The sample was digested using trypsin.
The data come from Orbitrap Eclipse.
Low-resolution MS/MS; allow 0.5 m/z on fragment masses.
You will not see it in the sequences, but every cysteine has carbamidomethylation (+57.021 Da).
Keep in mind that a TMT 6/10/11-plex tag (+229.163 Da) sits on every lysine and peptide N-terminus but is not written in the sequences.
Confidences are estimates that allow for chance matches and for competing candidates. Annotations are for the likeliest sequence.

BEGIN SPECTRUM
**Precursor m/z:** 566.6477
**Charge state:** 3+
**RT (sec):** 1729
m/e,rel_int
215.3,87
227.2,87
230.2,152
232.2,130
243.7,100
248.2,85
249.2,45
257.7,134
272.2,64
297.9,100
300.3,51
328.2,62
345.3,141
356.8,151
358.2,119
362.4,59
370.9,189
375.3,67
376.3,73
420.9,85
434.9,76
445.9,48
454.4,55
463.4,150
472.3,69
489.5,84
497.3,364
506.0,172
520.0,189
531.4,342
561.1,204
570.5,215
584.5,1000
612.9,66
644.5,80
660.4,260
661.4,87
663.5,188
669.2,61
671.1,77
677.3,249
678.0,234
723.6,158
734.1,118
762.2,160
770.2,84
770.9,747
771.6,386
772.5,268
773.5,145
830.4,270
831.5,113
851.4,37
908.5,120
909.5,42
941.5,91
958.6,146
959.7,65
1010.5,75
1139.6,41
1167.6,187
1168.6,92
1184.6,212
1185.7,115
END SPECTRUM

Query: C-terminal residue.
R (arginine).

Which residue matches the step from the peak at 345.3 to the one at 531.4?
Here the gap is 186.1, a match for tryptophan (W) with its residue mass of 186.1.

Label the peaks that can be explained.
m/z 232.2: y_2 +GR
m/z 345.3: y_3 +I
m/z 531.4: y_4 +W
m/z 660.4: y_5 +E
m/z 830.4: y_7 +GL
m/z 958.6: y_8 +Q
m/z 1184.6: y_10 +PE
m/z 671.1: y_11++ +R
m/z 358.2: b_1 +Q
m/z 257.7: b_2++ +R
m/z 370.9: b_4++ +PE
m/z 434.9: b_5++ +Q
m/z 463.4: b_6++ +G
m/z 520.0: b_7++ +L
m/z 1167.6: b_8 +E
m/z 584.5: b_8++
m/z 677.3: b_9++ +W
m/z 734.1: b_10++ +I
m/z 328.2: y_3-NH3
m/z 941.5: y_8-NH3
m/z 497.3: b_2-NH3
m/z 851.4: b_5-NH3
m/z 908.5: b_6-NH3
m/z 454.4: b_6-H2O++
m/z 661.4: y_5 13C
m/z 831.5: y_7 13C
m/z 909.5: b_6-NH3 13C
m/z 959.7: y_8 13C
m/z 1168.6: b_8 13C
m/z 1185.7: y_10 13C

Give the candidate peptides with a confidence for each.
1. QRPEQGLEWIGR (very strong, 99%)

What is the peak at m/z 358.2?
m/z 358.2 is labelled b_1, which refers to the first residue (Q), charge 1+.

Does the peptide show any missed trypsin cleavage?
Missed sites: 0.

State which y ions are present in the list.
y2, y3, y4, y5, y7, y8, y10 and y11.